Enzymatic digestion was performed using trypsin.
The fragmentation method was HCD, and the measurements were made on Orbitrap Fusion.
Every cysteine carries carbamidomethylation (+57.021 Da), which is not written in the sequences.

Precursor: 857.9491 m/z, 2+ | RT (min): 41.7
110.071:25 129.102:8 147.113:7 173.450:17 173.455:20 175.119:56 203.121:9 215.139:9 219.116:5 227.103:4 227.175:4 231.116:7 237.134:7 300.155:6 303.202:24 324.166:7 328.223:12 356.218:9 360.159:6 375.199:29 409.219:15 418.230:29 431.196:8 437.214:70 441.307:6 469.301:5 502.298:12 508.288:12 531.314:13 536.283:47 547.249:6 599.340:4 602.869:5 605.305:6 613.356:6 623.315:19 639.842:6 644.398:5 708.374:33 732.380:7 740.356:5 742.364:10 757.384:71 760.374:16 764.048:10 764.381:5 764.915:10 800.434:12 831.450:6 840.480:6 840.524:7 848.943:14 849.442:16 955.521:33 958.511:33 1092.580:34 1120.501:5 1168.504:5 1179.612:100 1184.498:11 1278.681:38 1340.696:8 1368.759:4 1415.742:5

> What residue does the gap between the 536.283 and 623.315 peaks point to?
The spacing of 87.032 matches serine (S), whose residue mass is 87.032.

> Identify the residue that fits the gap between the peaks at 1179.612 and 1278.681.
Observed difference: 99.069. Matching residue: valine (V). Residue mass: 99.068.

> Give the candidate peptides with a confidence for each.
DALHVSHVVPLGDAER
ID confidence: 99%
Also possible: none

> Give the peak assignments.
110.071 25 H immonium
129.102 8 unassigned
147.113 7 unassigned
173.450 17 unassigned
173.455 20 unassigned
175.119 56 y1
203.121 9 unassigned
215.139 9 unassigned
219.116 5 unassigned
227.103 4 unassigned
227.175 4 unassigned
231.116 7 unassigned
237.134 7 internal HV
300.155 6 b3
303.202 24 unassigned
324.166 7 internal HVS
328.223 12 unassigned
356.218 9 unassigned
360.159 6 unassigned
375.199 29 y3
409.219 15 a4
418.230 29 unassigned
431.196 8 unassigned
437.214 70 b4
441.307 6 unassigned
469.301 5 unassigned
502.298 12 unassigned
508.288 12 a5
531.314 13 unassigned
536.283 47 b5
547.249 6 y5
599.340 4 unassigned
602.869 5 unassigned
605.305 6 b6-H2O
613.356 6 unassigned
623.315 19 b6
639.842 6 y12++
644.398 5 unassigned
708.374 33 y13++
732.380 7 a7
740.356 5 y7-NH3
742.364 10 b7-H2O
757.384 71 y7
760.374 16 b7
764.048 10 unassigned
764.381 5 unassigned
764.915 10 y14++
800.434 12 y15++
831.450 6 unassigned
840.480 6 unassigned
840.524 7 unassigned
848.943 14 p-H2O++
849.442 16 p-NH3++
955.521 33 y9
958.511 33 b9
1092.580 34 y10
1120.501 5 unassigned
1168.504 5 unassigned
1179.612 100 y11
1184.498 11 unassigned
1278.681 38 y12
1340.696 8 b13
1368.759 4 unassigned
1415.742 5 y13

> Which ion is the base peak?
mz=1179.612; ion=y11; description=the last 11 residues (SHVVPLGDAER), charge 1+

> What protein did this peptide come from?
DNA repair protein RecN (recN, A0AA86AKC6, Sulfurospirillum multivorans), residues 472 to 487.